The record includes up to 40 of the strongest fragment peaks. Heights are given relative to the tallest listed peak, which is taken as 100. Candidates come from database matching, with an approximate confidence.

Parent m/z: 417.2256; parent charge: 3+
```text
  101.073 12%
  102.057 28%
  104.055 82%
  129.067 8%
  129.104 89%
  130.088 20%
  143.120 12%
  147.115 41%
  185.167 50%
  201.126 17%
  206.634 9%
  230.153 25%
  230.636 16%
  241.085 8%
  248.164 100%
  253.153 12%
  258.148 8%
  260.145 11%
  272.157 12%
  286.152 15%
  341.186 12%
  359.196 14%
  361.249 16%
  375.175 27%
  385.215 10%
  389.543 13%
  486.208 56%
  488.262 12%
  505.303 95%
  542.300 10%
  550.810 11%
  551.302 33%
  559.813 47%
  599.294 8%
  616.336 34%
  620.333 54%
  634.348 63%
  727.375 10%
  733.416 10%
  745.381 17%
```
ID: MKDLQESGITK (0.99)
Mods: none
Chemical formula: C52H92N14O19S
Monoisotopic mass: 1248.6384 Da
Bonds covered: 9 of 10
Peak labels:
imm Q 101.073
imm E 102.057
imm M 104.055
y1-H2O 129.104
y1-NH3 130.088
y1 147.115
y4-NH3^2+ 201.126
y2-H2O 230.153
y2 248.164
y5^2+ 253.153
int(SGI) 258.148
b2 260.145
int(SGIT) 359.196
y3 361.249
b3 375.175
b4 488.262
y5 505.303
y10-H2O^2+ 550.810
y10-NH3^2+ 551.302
y10^2+ 559.813
b5-NH3 599.294
y6-H2O 616.336
y6 634.348
y7-NH3 745.381

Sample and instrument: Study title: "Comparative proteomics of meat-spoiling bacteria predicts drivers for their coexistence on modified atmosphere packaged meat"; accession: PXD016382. Recorded for this sample: material: bacterial cells; medium: meat simulation medium; time: exponential growth phase. Peptides were generated by digestion with trypsin. Instrument: Q Exactive HF-X, HCD.